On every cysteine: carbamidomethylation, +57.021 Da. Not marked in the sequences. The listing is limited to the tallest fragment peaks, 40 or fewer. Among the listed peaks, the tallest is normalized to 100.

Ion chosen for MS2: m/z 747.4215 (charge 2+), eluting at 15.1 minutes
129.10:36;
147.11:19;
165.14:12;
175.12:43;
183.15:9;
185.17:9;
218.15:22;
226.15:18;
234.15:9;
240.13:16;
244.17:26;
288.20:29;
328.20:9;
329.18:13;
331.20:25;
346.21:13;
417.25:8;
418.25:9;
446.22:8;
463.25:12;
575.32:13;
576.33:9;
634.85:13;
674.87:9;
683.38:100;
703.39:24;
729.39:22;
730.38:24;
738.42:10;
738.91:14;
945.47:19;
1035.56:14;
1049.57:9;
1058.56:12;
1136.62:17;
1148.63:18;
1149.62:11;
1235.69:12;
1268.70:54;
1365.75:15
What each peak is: {"129.10": "y1-H2O", "147.11": "y1", "218.15": "y2", "226.15": "b2", "329.18": "y3-NH3", "346.21": "y3", "634.85": "y12²⁺", "674.87": "y13-NH3²⁺", "683.38": "y13²⁺", "738.42": "parent-H2O²⁺", "738.91": "parent-NH3²⁺", "945.47": "y9", "1049.57": "b10", "1058.56": "y10", "1148.63": "b11", "1268.70": "y12", "1365.75": "y13"}
Possible peptides:
1) KPPLLNNANSVQAK	0.99
Molecular formula: C65H112N20O20
Theoretical neutral mass: 1492.8362 Da
Mass error: -5.2 ppm
Cleavages seen: 8 of 13
Protein match: Poly [ADP-ribose] polymerase 1 (PARP1, P18493)
Protein positions: 750-763
Neutral mass: 1492.828 Da

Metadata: This sample is of Bos taurus origin. Recorded for this sample: strain: Holstein; material: rumen epithelium. Enzyme: trypsin. Which instrument and fragmentation? Q Exactive HF and HCD.